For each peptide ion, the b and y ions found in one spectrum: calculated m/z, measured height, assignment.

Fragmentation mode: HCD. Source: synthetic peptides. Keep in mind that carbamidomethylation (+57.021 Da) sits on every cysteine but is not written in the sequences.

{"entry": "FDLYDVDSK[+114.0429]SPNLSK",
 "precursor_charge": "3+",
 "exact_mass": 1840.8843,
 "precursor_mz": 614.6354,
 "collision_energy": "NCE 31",
 "ms2": [[147.113, 19, "y1"], [234.145, 35, "y2"], [263.103, 93, "b2"], [279.666, 5, "y5^2+"], [323.182, 2, "y6^2+"], [347.229, 13, "y3"], [376.187, 23, "b3"], [444.251, 7, "y7^2+"], [461.272, 7, "y4"], [487.767, 24, "y8^2+"], [539.250, 4, "b4"], [545.280, 17, "y9^2+"], [558.325, 84, "y5"], [594.815, 21, "y10^2+"], [645.357, 100, "y6"], [652.328, 26, "y11^2+"], [654.277, 7, "b5"], [733.860, 54, "y12^2+"], [753.345, 6, "b6"], [790.402, 36, "y13^2+"], [847.915, 20, "y14^2+"], [868.372, 3, "b7"], [887.495, 20, "y7"], [974.527, 36, "y8"], [1089.553, 56, "y9"], [1188.622, 14, "y10"], [1303.649, 20, "y11"]]}

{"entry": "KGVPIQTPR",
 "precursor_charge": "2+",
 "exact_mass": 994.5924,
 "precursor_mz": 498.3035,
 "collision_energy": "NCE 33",
 "ms2": [[186.124, 5, "b2"], [272.172, 2, "y2"], [285.192, 25, "b3"], [356.211, 12, "y6^2+"], [373.219, 2, "y3"], [405.745, 3, "y7^2+"], [501.278, 7, "y4"], [614.362, 5, "y5"], [711.415, 100, "y6"], [810.483, 5, "y7"], [867.505, 23, "y8"]]}

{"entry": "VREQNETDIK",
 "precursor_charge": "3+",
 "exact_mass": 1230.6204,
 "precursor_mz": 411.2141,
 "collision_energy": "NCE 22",
 "ms2": [[147.113, 24, "y1"], [256.177, 14, "b2"], [257.143, 8, "b4^2+"], [260.197, 42, "y2"], [314.164, 18, "b5^2+"], [375.224, 46, "y3"], [378.685, 23, "b6^2+"], [385.219, 6, "b3"], [476.271, 100, "y4"], [486.723, 4, "b8^2+"], [513.278, 37, "b4"], [566.783, 14, "y9^2+"], [605.314, 31, "y5"], [627.321, 34, "b5"], [719.357, 13, "y6"]]}

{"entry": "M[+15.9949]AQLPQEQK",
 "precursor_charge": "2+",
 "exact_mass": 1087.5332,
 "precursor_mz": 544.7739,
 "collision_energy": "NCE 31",
 "ms2": [[147.113, 6, "y1"], [219.080, 19, "b2"], [275.171, 6, "y2"], [315.166, 4, "y5^2+"], [347.138, 43, "b3"], [404.214, 12, "y3"], [460.222, 7, "b4"], [532.273, 4, "y4"], [629.325, 100, "y5"], [742.409, 33, "y6"], [870.468, 13, "y7"], [941.505, 12, "y8"]]}

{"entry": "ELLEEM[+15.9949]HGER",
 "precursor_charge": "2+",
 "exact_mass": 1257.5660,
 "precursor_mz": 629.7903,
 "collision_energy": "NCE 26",
 "ms2": [[175.119, 15, "y1"], [243.134, 65, "b2"], [304.162, 5, "y2"], [323.142, 1, "y5^2+"], [356.218, 15, "b3"], [361.183, 26, "y3"], [387.664, 6, "y6^2+"], [452.185, 19, "y7^2+"], [485.261, 7, "b4"], [498.242, 26, "y4"], [508.727, 100, "y8^2+"], [565.269, 23, "y9^2+"], [614.303, 4, "b5"], [645.277, 24, "y5"], [761.339, 2, "b6"], [774.320, 39, "y6"], [898.398, 6, "b7"], [903.362, 59, "y7"], [1016.447, 45, "y8"], [1084.462, 7, "b9"]]}

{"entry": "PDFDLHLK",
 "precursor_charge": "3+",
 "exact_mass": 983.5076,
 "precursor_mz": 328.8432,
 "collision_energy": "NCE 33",
 "ms2": [[147.113, 95, "y1"], [199.132, 31, "y3^2+"], [213.087, 100, "b2"], [255.674, 13, "y4^2+"], [260.197, 90, "y2"], [360.155, 28, "b3"], [386.721, 8, "y6^2+"], [397.256, 92, "y3"], [475.182, 67, "b4"], [510.340, 44, "y4"], [588.266, 5, "b5"], [625.367, 95, "y5"], [772.435, 5, "y6"]]}

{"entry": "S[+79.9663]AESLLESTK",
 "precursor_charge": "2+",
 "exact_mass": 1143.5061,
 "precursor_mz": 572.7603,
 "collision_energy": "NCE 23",
 "ms2": [[147.113, 9, "y1"], [239.043, 12, "b2"], [248.160, 5, "y2"], [335.193, 24, "y3"], [368.085, 26, "b3"], [453.743, 5, "y8^2+"], [455.117, 5, "b4"], [464.235, 23, "y4"], [489.261, 2, "y9^2+"], [568.201, 3, "b5"], [577.319, 55, "y5"], [690.403, 24, "y6"], [777.435, 100, "y7"], [906.478, 28, "y8"], [977.515, 5, "y9"]]}

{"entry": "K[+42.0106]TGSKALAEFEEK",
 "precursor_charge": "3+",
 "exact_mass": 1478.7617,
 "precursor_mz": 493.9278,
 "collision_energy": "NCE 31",
 "ms2": [[147.113, 17, "y1"], [272.160, 21, "b2"], [272.658, 2, "b5^2+"], [276.155, 37, "y2"], [276.637, 1, "y4^2+"], [308.177, 8, "b6^2+"], [329.182, 3, "b3"], [364.719, 8, "b7^2+"], [400.237, 2, "b8^2+"], [405.198, 12, "y3"], [416.214, 7, "b4"], [464.759, 6, "b9^2+"], [532.785, 14, "y9^2+"], [538.293, 2, "b10^2+"], [544.309, 9, "b5"], [552.266, 46, "y4"], [576.301, 9, "y10^2+"], [604.812, 53, "y11^2+"], [615.346, 36, "b6"], [655.335, 78, "y12^2+"], [681.309, 42, "y5"], [728.430, 10, "b7"], [752.346, 100, "y6"], [799.467, 5, "b8"], [865.430, 44, "y7"], [928.510, 11, "b9"], [936.467, 44, "y8"], [1075.578, 2, "b10"], [1204.621, 2, "b11"]]}

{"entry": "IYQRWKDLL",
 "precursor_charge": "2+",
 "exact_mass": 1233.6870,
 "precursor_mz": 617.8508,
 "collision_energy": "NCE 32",
 "ms2": [[132.102, 7, "y1"], [245.186, 19, "y2"], [277.155, 18, "b2"], [360.213, 2, "y3"], [405.213, 3, "b3"], [438.248, 6, "b6^2+"], [479.777, 8, "y7^2+"], [488.308, 8, "y4"], [495.761, 100, "b7^2+"], [552.303, 56, "b8^2+"], [561.314, 77, "b4"], [674.387, 4, "y5"], [747.394, 11, "b5"], [830.488, 16, "y6"], [875.489, 41, "b6"], [958.547, 52, "y7"], [990.516, 81, "b7"], [1103.600, 10, "b8"], [1121.610, 43, "y8"]]}

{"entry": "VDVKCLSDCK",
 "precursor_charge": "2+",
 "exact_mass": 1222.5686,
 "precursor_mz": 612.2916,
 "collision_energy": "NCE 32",
 "ms2": [[147.113, 12, "y1"], [215.103, 30, "b2"], [307.143, 96, "y2"], [314.171, 6, "b3"], [391.662, 1, "y6^2+"], [422.170, 10, "y3"], [442.266, 4, "b4"], [455.710, 34, "y7^2+"], [505.244, 70, "y8^2+"], [509.202, 29, "y4"], [562.757, 30, "y9^2+"], [602.297, 12, "b5"], [622.286, 25, "y5"], [715.381, 6, "b6"], [782.317, 100, "y6"], [802.413, 3, "b7"], [910.412, 43, "y7"], [917.440, 16, "b8"], [1009.481, 14, "y8"], [1077.470, 3, "b9"], [1124.507, 9, "y9"]]}

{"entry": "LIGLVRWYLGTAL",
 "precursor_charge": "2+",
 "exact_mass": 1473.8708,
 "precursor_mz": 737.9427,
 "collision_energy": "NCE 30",
 "ms2": [[132.102, 40, "y1"], [203.139, 100, "y2"], [227.175, 73, "b2"], [284.197, 50, "b3"], [304.187, 11, "y3"], [361.208, 14, "y4"], [397.281, 18, "b4"], [474.292, 10, "y5"], [496.349, 3, "b5"], [501.300, 13, "b8^2+"], [557.842, 9, "b9^2+"], [586.353, 5, "b10^2+"], [636.877, 7, "b11^2+"], [637.356, 4, "y6"], [652.450, 21, "b6"], [672.395, 4, "b12^2+"], [823.435, 2, "y7"], [838.530, 13, "b7"], [979.536, 23, "y8"], [1001.593, 56, "b8"], [1078.604, 36, "y9"], [1114.677, 59, "b9"], [1171.699, 34, "b10"], [1191.688, 6, "y10"], [1248.710, 94, "y11"], [1272.746, 31, "b11"], [1343.783, 14, "b12"], [1361.794, 6, "y12"]]}